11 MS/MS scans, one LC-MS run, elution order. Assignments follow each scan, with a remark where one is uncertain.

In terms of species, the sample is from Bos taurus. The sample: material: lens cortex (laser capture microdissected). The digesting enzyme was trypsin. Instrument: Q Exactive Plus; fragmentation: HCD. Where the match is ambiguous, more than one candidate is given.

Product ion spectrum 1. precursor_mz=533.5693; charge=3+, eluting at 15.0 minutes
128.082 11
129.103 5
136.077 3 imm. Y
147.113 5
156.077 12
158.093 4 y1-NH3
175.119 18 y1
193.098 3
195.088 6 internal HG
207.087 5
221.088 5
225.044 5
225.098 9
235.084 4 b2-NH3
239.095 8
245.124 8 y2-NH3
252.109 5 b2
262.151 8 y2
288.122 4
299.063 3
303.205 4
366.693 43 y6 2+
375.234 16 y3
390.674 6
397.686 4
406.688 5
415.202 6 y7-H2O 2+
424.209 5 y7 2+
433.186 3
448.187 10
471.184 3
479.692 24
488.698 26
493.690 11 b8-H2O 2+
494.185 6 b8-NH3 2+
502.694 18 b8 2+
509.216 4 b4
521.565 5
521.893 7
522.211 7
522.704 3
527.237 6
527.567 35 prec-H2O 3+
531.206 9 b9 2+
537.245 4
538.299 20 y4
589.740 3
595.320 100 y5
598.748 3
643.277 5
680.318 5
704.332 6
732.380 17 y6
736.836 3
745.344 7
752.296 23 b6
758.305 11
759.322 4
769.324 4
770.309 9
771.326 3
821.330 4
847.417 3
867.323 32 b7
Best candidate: HNEQQDDHGYISR, 75%

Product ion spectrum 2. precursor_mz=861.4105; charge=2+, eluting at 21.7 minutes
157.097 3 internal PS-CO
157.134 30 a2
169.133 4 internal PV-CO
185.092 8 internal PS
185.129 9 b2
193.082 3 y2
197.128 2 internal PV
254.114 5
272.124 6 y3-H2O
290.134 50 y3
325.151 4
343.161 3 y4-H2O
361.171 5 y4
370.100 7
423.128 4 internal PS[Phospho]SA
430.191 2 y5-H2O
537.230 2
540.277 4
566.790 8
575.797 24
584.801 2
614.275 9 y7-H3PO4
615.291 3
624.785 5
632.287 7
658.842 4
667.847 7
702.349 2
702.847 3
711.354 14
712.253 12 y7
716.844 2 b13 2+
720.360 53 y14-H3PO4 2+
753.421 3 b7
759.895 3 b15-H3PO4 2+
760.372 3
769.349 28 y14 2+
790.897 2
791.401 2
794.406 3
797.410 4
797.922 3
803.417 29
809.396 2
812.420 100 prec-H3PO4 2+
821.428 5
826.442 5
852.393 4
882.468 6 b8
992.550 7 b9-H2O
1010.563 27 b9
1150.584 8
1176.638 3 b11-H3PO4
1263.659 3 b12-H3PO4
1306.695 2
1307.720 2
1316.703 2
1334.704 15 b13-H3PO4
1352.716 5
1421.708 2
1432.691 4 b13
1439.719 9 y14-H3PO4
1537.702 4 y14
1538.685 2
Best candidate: AIPVSREEKPS[Phospho]SAPSS, 50%; alternatively AIPVSREEKPSS[Phospho]APSS, 45%
Protein's organism: Bos taurus

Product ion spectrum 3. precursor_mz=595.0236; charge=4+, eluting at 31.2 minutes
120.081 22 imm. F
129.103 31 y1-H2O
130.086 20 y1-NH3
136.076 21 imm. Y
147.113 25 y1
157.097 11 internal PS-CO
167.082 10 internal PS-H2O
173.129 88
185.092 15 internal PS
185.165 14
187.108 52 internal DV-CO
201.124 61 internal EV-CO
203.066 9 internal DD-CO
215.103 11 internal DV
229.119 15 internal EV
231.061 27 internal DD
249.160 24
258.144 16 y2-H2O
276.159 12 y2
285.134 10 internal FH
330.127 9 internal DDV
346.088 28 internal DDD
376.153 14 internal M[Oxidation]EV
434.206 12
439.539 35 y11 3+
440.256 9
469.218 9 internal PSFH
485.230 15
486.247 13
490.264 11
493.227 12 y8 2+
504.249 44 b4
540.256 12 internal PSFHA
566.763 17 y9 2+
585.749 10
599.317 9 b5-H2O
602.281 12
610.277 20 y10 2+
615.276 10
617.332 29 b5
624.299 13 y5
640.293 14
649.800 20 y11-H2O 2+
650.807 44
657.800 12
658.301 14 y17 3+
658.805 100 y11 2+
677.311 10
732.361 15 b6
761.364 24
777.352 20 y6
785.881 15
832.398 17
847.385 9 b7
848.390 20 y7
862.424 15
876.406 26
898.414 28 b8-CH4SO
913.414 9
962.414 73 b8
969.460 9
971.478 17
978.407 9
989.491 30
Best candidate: KM[Oxidation]EVIDDDVPSFHAH[Oxidation]GYQEK, 45%; alternatively KM[Oxidation]EVIDDDVPSFH[Oxidation]AHGYQEK, 15%; alternatively KM[Oxidation]EVIDDDVP[Oxidation]SFHAHGYQEK, 10%

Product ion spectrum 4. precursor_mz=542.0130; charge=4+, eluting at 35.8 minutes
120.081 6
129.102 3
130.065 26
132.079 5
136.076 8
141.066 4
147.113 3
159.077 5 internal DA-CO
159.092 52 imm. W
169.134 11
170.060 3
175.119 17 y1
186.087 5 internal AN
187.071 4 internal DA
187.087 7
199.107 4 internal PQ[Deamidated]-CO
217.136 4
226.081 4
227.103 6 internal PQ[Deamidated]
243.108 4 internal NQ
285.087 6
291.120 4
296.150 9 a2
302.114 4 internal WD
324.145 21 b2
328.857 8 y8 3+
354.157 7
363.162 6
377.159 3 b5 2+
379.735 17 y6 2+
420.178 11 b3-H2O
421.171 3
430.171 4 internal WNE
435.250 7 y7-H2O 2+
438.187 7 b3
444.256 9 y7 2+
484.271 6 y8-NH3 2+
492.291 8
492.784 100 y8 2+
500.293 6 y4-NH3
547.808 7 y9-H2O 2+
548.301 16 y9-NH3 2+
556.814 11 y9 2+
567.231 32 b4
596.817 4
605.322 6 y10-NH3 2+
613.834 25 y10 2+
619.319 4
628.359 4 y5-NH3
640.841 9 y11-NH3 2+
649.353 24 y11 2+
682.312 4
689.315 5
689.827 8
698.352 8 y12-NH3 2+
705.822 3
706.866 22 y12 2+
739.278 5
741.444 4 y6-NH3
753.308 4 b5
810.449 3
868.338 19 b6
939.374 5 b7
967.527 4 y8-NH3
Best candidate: HWNEWDANQPQ[Deamidated]LQSVRR, 95%
Mass error: +1.4 ppm
Protein's organism: Bos taurus
Order not shown by the fragments: H1-W2, L12-R16

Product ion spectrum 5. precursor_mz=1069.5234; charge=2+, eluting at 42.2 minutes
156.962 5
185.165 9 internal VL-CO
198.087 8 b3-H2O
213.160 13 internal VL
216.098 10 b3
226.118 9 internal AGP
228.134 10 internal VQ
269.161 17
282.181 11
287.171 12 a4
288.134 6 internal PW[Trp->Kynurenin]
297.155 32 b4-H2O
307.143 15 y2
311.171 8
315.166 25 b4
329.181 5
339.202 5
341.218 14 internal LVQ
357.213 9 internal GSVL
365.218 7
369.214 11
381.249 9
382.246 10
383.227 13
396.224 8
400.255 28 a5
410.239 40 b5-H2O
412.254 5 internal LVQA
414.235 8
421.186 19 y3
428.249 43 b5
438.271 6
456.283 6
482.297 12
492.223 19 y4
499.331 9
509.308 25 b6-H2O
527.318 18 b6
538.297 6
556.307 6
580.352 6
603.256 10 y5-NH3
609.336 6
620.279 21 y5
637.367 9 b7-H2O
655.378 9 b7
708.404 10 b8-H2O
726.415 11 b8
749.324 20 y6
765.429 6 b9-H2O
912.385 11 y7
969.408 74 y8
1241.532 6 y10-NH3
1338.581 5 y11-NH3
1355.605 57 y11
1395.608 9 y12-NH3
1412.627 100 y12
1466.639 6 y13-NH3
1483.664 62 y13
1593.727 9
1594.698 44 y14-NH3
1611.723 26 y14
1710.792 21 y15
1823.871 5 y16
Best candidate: AGSVLVQAGPW[Trp->Kynurenin]VGYEQANC[Carbamidomethyl]K, 85%
Mass error: +2.8 ppm
Protein's organism: Bos taurus
Order not shown by the fragments: A1-S3, P10-V12, C19-K20

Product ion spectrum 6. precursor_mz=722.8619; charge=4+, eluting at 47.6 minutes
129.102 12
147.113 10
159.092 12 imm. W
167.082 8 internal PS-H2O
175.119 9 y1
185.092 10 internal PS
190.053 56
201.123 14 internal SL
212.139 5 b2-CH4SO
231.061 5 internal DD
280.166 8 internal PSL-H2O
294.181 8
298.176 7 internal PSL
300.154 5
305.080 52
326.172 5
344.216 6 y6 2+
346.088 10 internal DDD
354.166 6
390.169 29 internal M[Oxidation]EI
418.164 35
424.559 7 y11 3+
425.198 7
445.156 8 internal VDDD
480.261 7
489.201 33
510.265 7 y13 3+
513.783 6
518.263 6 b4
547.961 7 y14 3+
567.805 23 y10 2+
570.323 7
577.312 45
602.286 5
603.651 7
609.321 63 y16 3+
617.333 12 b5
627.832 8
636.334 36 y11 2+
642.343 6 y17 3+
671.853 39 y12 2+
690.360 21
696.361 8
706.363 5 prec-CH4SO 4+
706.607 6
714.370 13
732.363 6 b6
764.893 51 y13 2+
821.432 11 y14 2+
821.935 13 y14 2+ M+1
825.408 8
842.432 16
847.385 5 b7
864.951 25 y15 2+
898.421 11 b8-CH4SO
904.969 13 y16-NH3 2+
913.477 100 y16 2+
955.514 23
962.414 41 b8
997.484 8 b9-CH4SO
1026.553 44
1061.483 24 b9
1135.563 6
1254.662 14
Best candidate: KM[Oxidation]EIVDDDVPSLWAHGFQDRVASVR selected as M+2, 99%
Protein's organism: Bos taurus
Order not shown by the fragments: K1-I4, G16-D19, R20-V24

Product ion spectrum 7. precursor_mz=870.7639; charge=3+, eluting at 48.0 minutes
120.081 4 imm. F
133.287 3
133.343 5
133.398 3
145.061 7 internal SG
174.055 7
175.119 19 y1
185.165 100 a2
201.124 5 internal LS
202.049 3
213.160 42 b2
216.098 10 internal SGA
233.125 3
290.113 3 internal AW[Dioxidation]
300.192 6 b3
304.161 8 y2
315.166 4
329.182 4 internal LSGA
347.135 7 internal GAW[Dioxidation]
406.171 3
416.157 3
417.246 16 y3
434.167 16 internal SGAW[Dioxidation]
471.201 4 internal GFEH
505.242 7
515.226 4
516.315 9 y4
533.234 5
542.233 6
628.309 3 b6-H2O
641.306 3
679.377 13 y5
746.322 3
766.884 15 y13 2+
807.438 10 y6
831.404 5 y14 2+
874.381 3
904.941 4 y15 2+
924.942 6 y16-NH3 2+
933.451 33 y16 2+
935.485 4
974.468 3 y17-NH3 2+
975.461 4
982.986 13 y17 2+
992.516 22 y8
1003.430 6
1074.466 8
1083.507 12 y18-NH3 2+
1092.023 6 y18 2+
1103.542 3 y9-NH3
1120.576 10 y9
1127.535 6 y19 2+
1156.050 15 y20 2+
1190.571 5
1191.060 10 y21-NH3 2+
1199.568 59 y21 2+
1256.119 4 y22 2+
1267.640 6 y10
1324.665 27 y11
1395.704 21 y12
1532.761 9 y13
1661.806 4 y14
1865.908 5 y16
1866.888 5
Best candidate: VLSGAW[Dioxidation]VGFEHAGFQGQQYVLER, 90%
Mass error: +1.4 ppm
Protein's organism: Bos taurus
Order not shown by the fragments: G16-Q17

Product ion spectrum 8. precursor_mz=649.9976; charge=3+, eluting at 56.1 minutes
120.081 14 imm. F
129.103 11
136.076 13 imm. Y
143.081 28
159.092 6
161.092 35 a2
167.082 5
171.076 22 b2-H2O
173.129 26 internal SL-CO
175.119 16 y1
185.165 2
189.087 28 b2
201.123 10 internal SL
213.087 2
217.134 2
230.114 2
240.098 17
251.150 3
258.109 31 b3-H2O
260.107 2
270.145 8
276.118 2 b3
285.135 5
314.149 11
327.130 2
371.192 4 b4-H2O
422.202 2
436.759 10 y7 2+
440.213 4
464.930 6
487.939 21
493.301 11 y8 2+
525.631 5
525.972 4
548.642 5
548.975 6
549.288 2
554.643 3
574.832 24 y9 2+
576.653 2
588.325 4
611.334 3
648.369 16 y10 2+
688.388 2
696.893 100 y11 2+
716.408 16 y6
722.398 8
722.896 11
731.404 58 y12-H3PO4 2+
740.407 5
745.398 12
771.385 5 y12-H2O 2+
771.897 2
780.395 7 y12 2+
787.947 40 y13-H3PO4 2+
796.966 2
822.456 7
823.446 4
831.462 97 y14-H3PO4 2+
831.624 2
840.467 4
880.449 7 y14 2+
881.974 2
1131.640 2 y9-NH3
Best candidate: STSLS[Phospho]PFYLRPPSFLR, 99%
Mass error: +2.8 ppm
Protein's organism: Bos taurus
Order not shown by the fragments: S1-T2, P11-L15

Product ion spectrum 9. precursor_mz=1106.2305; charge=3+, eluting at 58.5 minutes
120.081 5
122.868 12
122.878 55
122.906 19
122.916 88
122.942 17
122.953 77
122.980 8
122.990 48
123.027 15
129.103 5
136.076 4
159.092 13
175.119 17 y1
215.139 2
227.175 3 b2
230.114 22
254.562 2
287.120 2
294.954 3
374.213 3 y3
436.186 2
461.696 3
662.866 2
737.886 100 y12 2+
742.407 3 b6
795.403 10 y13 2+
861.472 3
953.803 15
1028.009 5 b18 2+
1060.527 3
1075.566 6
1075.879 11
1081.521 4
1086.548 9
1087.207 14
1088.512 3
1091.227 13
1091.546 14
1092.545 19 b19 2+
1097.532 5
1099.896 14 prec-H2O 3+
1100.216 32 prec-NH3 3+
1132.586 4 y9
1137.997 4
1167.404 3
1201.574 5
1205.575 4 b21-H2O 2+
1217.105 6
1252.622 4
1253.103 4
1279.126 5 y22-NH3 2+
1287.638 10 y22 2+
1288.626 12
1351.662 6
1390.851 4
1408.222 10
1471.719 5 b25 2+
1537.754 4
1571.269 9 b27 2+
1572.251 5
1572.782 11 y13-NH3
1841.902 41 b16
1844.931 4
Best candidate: LLTEREAAALQC[Carbamidomethyl]QLEDGREMIC[Carbamidomethyl]LLQAQR selected as M+1, 90%
Protein's organism: Bos taurus
Order not shown by the fragments: T3-E6, A7-E15, G17-R18, M20-Q25, A26-Q27

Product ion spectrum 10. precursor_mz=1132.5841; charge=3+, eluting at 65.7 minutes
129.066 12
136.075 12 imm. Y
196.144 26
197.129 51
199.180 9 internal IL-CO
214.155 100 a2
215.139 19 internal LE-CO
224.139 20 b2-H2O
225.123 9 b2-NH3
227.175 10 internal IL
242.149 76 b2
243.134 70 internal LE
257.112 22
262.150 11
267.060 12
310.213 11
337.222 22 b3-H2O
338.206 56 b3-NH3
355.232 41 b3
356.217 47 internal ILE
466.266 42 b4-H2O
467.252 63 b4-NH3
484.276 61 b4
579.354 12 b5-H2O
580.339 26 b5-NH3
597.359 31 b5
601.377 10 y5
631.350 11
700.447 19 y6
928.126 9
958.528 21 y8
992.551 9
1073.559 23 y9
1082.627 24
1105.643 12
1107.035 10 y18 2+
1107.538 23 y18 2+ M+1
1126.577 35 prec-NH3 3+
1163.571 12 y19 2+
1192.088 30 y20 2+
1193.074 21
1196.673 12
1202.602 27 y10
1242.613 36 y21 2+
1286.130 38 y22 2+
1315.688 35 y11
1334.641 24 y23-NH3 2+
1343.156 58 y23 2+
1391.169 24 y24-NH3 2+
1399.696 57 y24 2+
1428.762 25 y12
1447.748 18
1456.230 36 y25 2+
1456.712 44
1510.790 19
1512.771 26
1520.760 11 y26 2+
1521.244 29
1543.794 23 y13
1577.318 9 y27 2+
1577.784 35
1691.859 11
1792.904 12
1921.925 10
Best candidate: QILEILNSTGIEYETFDILEDEEVRQGLK selected as M+1, 99%
Protein's organism: Bos taurus
Order not shown by the fragments: Q1-I2, E12-F16, R25-K29

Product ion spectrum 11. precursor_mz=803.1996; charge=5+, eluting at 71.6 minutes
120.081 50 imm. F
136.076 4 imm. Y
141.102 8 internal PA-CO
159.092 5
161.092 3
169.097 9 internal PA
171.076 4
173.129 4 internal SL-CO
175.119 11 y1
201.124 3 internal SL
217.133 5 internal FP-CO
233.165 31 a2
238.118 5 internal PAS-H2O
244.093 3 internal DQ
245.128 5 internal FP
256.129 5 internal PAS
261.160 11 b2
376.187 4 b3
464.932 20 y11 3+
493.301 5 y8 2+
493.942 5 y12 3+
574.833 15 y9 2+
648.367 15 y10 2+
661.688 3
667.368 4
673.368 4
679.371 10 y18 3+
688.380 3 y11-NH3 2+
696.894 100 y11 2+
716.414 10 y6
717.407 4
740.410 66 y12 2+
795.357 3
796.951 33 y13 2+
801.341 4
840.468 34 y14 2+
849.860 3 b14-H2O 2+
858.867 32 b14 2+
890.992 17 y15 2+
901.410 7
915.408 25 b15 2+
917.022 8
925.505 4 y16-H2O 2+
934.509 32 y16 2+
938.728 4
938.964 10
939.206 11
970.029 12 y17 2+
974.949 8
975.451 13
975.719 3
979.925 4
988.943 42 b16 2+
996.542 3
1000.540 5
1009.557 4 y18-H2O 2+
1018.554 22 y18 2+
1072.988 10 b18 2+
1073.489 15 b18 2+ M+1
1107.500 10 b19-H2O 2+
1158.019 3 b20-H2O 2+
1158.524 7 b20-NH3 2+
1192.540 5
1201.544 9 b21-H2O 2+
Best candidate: LFDQFFGEHLLESDLFPASTSLSPFYLRPPSFLR + a calcium ion in place of two protons (+37.947 Da) (site open), 90%
Protein's organism: Bos taurus